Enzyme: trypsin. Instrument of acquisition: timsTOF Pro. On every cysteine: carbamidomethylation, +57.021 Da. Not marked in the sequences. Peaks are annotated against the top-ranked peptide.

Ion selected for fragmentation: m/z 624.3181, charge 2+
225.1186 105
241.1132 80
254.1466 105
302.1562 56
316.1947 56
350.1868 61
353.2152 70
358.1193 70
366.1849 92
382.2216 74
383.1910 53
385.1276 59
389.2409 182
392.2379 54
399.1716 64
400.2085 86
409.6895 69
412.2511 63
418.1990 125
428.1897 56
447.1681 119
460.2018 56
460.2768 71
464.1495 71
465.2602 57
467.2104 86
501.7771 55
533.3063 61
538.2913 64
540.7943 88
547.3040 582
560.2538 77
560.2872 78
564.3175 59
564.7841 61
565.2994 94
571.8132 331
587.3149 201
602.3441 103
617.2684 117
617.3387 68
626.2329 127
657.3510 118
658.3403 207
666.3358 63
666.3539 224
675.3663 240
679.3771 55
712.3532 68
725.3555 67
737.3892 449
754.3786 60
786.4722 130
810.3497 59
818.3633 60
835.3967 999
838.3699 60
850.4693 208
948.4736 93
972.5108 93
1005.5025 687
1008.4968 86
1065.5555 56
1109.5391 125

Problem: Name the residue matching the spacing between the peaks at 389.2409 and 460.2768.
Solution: Difference 71.0359, in line with alanine (A) (residue mass 71.0371).

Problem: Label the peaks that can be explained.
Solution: 389.24: y3 | 460.28: y4 | 547.30: y5 | 675.37: y6 | 835.40: y7 | 418.20: y7 2+ | 948.47: y8 | 1005.50: y9 | 657.35: y6-H2O | 658.34: y6-NH3 | 818.36: y7-NH3 | 409.69: y7-NH3 2+ | 447.17: internal-CQSA

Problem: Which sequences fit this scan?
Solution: ELGLCQSALEK [99%]

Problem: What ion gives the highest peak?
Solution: m/z 835.3967, ion y7, the last 7 residues (CQSALEK), charge 1+.

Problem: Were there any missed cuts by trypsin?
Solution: Zero missed sites.